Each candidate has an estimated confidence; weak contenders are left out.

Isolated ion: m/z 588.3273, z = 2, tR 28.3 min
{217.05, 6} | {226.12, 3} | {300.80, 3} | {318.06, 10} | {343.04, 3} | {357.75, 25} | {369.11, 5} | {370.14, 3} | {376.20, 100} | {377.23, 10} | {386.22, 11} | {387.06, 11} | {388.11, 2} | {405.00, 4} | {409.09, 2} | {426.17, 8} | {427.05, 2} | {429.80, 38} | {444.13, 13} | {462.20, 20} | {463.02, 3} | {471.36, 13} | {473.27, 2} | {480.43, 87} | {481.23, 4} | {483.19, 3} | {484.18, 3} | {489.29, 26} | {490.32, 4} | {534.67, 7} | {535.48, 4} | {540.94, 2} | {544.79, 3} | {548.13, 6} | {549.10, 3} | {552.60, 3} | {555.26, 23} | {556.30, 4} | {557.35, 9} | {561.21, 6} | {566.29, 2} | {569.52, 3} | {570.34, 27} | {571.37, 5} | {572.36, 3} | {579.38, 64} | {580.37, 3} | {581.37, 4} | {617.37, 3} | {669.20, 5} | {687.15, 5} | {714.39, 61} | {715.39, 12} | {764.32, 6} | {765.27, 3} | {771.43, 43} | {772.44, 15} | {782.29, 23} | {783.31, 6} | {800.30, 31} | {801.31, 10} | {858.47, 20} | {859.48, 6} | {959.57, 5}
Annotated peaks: 376.20: y1+, 489.29: y2+, 617.37: y3+, 714.39: y4+, 357.75: y4++, 771.43: y5+, 386.22: y5++, 858.47: y6+, 429.80: y6++, 959.57: y7+, 480.43: y7++, 544.79: y8++, 217.05: b2+, 318.06: b3+, 405.00: b4+, 462.20: b5+, 687.15: b7+, 800.30: b8+, 444.13: b5-H2O+, 669.20: b7-H2O+, 782.29: b8-H2O+, 471.36: y2-H2O+ or y7-H2O++, 579.38: p-H2O++, 377.23: y1+ iso1, 463.02: b5+ iso1, 490.32: y2+ iso1, 715.39: y4+ iso1, 772.44: y5+ iso1, 801.31: b8+ iso1, 859.48: y6+ iso1
Peptide: SETSGPQIK[TMT6plex] [99%]
Modifications: a TMT 6/10/11-plex tag on K9; Formula: C47[13C]4H87N12[15N]O18; Calculated mass: 1174.6397 Da; Precursor error: +0.3 ppm; Explained intensity: 79%; Backbone bonds with an ion: 8 of 8; Protein: Nuclear migration protein nudC (NUDC, Q9Y266); Residues whose order the peaks leave open: none

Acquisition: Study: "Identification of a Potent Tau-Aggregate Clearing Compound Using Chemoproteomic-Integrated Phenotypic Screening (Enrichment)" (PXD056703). The sample was obtained from Homo sapiens. Sample conditions: strain: SH-SY5Y; material: cell lysate; extract: streptavidin enrichment of probe-labelled proteins. Protein cleavage by trypsin. Acquired on Orbitrap Fusion Lumos with CID. Fragments were measured at unit resolution, so match them within 0.5 m/z.